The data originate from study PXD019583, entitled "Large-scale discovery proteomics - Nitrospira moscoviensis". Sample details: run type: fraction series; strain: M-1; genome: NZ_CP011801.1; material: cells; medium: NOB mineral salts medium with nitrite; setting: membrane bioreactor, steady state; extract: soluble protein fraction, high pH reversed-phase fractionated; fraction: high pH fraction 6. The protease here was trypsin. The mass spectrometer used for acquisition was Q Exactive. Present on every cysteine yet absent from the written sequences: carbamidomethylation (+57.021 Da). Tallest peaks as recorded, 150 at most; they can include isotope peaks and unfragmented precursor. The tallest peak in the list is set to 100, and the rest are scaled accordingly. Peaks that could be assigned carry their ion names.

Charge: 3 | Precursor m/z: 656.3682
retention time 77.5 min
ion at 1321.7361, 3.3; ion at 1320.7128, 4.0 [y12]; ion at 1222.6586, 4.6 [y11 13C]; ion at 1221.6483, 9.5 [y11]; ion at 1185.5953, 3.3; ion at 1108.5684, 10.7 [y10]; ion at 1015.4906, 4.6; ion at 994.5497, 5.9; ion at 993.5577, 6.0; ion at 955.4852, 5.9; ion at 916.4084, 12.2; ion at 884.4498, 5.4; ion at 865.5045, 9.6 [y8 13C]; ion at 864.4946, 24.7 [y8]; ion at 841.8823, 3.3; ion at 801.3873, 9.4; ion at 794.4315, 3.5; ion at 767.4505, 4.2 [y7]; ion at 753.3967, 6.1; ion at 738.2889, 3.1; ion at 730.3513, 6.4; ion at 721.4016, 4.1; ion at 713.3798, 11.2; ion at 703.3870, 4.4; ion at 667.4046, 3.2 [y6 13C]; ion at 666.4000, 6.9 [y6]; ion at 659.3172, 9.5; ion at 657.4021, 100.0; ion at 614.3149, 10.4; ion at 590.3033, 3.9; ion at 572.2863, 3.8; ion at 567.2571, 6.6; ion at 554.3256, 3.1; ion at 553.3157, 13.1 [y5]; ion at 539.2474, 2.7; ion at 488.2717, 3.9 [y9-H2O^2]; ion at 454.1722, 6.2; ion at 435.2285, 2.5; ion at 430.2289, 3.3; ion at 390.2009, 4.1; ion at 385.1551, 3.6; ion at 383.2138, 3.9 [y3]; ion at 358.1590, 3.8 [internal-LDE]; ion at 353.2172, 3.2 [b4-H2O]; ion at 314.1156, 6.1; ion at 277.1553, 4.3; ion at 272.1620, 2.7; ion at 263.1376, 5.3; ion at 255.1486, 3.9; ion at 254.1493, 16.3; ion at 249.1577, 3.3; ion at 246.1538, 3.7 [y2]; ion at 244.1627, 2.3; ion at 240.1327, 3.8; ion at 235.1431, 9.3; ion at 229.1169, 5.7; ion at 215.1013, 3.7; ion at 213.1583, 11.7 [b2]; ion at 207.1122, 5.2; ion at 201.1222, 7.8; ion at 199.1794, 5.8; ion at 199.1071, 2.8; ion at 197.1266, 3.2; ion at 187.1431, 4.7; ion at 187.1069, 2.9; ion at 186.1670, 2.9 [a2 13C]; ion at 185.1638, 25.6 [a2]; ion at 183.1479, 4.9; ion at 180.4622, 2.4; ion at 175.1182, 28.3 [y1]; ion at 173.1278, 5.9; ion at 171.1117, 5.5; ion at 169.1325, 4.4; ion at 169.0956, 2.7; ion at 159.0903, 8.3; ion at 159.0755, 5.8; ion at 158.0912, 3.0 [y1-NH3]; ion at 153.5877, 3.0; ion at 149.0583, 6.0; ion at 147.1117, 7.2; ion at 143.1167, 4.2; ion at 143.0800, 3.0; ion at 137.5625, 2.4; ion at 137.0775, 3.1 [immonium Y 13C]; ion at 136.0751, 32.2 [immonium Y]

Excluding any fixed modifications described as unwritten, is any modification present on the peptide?
No reportable modification.

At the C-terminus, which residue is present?
Arginine, symbol R.

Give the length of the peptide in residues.
Residue count: 18.

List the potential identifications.
LVGTLYVLDEPTIGLHAR - 0.99